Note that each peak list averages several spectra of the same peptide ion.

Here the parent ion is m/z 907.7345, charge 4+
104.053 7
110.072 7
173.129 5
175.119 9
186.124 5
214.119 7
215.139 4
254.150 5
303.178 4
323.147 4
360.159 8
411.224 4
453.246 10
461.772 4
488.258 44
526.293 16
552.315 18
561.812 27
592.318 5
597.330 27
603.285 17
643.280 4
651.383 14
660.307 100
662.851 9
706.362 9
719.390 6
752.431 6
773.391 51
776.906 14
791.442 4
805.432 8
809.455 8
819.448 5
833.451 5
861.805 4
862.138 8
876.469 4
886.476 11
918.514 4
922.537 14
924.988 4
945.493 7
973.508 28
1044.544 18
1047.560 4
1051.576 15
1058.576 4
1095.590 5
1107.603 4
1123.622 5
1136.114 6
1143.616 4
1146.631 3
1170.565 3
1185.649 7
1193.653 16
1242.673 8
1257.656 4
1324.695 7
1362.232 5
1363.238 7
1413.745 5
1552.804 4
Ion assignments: y1+ +R = 175.12, y2+ +Q = 303.18, y4+ +GQ = 488.26, y5+ +D = 603.29, y6+ +G = 660.31, y7+ +L = 773.39, y8+ +L = 886.48, y9+ +S = 973.51, y10+ +A = 1044.54, y11+ +V = 1143.62, b4+ = 453.25, b5+ +V = 552.32, b6+ +V = 651.38, b7+ +T = 752.43, b8+ +G = 809.46, b9+ +I = 922.54, b9++ = 461.77, b10+ +E = 1051.58, b10++ = 526.29, b11++ +A = 561.81, b12+ +A = 1193.65, b12++ = 597.33, b13+ +M = 1324.70, b13++ = 662.85, b14++ +L = 719.39, b15+ +D = 1552.80, b15++ = 776.91, b16++ +L = 833.45, b21++ = 1107.60, b22++ +G = 1136.11, b23++ +V = 1185.65, b25+++ +N(deam)V = 862.14, b31+++ = 1047.56, y6-NH3+ = 643.28, b8-H2O+ = 791.44, internal TI = 215.14, internal GQH = 323.15, internal MLD = 360.16, imm(M) = 104.05, imm(H) = 110.07
Leading candidate: TTIHVVTGIEAAMLDLLGQHLGVN(deam)VASLLGDGQQR 98%
Elemental formula: C157H263N45O51S; Explained intensity: 82%; From protein: Glucarate dehydratase (gudD, P0AES2); Residues: 108-142; Residues whose order the peaks leave open: T1-H4, L17-L21, G32-Q33

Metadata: Material from Escherichia coli was analysed. These are HCD spectra.